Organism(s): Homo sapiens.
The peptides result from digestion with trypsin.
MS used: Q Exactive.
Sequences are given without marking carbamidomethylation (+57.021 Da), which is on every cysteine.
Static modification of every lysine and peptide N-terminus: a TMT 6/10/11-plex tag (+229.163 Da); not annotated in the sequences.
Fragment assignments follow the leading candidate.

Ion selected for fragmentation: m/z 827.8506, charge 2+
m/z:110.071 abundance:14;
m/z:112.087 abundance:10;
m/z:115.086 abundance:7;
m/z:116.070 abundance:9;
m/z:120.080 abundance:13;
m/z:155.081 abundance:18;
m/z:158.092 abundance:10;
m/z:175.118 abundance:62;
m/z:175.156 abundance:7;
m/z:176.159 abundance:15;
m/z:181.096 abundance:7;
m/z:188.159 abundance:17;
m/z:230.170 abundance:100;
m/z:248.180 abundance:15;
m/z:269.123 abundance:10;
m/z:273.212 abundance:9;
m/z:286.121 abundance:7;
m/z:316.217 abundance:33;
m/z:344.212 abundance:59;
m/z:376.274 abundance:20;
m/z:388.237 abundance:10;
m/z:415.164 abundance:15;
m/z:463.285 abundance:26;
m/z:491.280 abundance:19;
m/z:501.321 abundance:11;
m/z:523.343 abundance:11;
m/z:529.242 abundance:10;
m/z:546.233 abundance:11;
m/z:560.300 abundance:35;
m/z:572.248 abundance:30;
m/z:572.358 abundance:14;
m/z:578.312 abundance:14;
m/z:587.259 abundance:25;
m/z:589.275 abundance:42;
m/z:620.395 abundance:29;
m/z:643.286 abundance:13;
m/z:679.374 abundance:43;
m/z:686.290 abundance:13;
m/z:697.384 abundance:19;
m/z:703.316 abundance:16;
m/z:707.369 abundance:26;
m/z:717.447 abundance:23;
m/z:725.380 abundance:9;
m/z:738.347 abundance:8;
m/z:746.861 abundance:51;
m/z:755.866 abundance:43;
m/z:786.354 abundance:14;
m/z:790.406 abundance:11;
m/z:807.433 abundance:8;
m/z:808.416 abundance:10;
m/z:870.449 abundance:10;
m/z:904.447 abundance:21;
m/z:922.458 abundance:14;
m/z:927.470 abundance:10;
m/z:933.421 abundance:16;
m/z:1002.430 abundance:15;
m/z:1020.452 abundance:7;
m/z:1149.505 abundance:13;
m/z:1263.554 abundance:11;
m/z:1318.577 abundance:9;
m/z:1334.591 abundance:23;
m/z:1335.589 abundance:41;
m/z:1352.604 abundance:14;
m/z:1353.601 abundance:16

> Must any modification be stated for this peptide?
Yes, record phosphorylation on S3 and oxidation on M5.

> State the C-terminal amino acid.
Arginine (R).

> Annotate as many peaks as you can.
y1 at 175.118, y5 at 589.275, y6 at 703.316, b1 at 344.212, b2 at 491.280, y1-NH3 at 158.092, y5-NH3 at 572.248, y6-NH3 at 686.290, y7-CH4SO at 786.354, y8-CH4SO at 933.421, b3-H3PO4 at 560.300, b4-H3PO4 at 707.369, b6-CH4SO at 1002.430, a1 at 316.217, a2 at 463.285, NPG internal at 269.123, PGM internal at 286.121, PGME internal at 415.164, immonium R-NH3 at 112.087, immonium F at 120.080, cleaved tag at 230.170

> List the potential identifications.
1. NFS(ph)FM(ox)NPGMER	99%

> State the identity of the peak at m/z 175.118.
That peak, m/z 175.118, is y1: the last residue (R), charge 1+.

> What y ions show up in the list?
y1, y5 and y6.